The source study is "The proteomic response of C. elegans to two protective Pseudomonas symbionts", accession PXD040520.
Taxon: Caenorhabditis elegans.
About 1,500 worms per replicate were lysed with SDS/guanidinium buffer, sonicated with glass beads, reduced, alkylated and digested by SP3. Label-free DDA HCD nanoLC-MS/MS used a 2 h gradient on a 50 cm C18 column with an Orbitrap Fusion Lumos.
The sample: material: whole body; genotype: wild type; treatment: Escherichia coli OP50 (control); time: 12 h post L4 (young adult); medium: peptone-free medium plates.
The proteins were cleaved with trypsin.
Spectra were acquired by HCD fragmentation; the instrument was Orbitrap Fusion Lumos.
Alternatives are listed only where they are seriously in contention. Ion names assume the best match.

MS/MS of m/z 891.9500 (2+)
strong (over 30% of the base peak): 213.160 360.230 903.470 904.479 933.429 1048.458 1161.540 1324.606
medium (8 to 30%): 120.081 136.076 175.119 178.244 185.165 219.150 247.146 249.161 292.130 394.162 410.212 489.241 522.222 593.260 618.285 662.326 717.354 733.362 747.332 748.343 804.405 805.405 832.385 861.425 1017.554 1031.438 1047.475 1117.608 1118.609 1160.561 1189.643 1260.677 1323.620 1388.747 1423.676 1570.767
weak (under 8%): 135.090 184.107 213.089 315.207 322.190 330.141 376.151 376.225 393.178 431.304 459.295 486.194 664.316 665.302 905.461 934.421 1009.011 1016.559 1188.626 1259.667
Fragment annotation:
  120.081 immonium F
  136.076 immonium Y
  175.119 y1
  185.165 a2
  213.160 b2
  219.150 int(FV-28)
  247.146 int(FV)
  360.230 b3
  376.225 int(VYI)
  431.304 a4
  459.295 b4
  489.241 y4
  618.285 y5
  717.354 y6
  832.385 y7
  933.429 y8
  1031.438 y9-17
  1048.458 y9
  1161.540 y10
  1324.606 y11
Best candidate: VLFVYIN[Deamidated]TDVEENAR
ID confidence: 98%
Modifications: deamidation on N7 | Chemical formula: C80H123N19O27 | Calculated mass: 1781.8836 Da | Precursor error: +1.0 ppm | Explained intensity: 51% | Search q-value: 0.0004 | Source protein: Protein disulfide-isomerase 2 (pdi-2, Q17770) | Location: 282-296 | Organism: Caenorhabditis elegans | Measured neutral mass: 1781.885 Da | Order not shown by the fragments: V1-L2, E12-A14